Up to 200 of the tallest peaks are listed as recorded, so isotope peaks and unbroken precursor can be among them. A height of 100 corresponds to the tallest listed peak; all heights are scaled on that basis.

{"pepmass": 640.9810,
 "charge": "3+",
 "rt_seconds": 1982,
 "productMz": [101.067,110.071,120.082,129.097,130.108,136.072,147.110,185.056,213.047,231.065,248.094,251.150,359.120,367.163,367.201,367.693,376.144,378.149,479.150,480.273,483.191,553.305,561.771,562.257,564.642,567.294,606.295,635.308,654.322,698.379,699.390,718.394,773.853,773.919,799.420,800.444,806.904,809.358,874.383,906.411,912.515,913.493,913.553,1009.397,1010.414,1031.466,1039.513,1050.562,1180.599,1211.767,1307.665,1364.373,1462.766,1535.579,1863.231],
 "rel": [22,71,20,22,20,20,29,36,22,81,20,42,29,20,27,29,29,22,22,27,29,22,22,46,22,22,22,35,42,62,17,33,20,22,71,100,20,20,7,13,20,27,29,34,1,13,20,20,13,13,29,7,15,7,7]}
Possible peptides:
1. DDQQKPC[Carbamidomethyl]HLTAFLGYK (good, 90%)
Chemical formula: C85H129N23O26S
Theoretical neutral mass: 1919.9200 Da
Precursor mass error: +0.6 ppm
Cleavages seen: 8 of 15
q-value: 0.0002
Neutral mass: 1919.921 Da
Peak assignments:
imm H 110.071
imm F 120.082
imm Y 136.072
y(1) 147.110
b(2)-H2O 213.047
b(2) 231.065
b(3) 359.120
y(3) 367.201
y(4) 480.273
precursor-NH3 3+ 635.308
y(6) 698.379
y(7) 799.420
y(8) 912.515
b(8) 1009.397

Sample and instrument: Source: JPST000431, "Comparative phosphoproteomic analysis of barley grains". Experimental condition: organism: Hordeum vulgare; material: seed embryo; extract: phosphopeptide enrichment (HAMMOC). The protease used was trypsin. The mass spectrometer used for acquisition was TripleTOF 5600.